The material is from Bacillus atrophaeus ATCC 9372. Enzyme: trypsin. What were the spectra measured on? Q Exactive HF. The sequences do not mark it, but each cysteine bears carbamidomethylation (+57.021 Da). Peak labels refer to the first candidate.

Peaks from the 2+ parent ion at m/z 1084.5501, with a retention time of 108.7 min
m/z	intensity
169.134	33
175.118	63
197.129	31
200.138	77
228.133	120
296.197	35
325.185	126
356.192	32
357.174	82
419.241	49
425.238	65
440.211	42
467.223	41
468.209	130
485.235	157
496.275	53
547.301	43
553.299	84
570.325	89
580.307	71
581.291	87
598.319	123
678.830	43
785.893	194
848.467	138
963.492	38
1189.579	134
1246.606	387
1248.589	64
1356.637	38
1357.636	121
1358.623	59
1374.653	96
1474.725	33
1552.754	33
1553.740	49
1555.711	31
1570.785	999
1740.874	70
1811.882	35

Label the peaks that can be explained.
y14: 1570.785
y11: 1246.606
y14²⁺: 785.893
b5: 485.235
y7: 848.467
y10: 1189.579
b5-NH3: 468.209
internal-PVQ: 325.185
b6: 598.319
y12-NH3: 1357.636
b2: 228.133
y12: 1374.653
a6: 570.325
b6-NH3: 581.291
b3: 357.174
a2: 200.138
b6-H2O: 580.307
y16: 1740.874
y1: 175.118
y3: 419.241
y14-NH3: 1553.740
y12-H2O²⁺: 678.830
y4: 547.301
b5-H2O: 467.223
y8: 963.492
y12-H2O: 1356.637
internal-PV-CO: 169.134
y14-H2O: 1552.754
internal-PV: 197.129

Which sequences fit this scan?
1. NLEAGLPVQGPEDSTLQMIR (confidence 0.99)

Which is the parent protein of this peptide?
Arginine decarboxylase (BATR1942_05090, A0ABM5LW50), residues 462 to 481.

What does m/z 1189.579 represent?
m/z 1189.579 represents y10, namely the last 10 residues (PEDSTLQMIR), charge 1+.

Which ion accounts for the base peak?
At m/z 1570.785 the ion is y14, which denotes the last 14 residues (PVQGPEDSTLQMIR), charge 1+.

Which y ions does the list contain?
y1, y3, y4, y7, y8, y10, y11, y12, y14 and y16.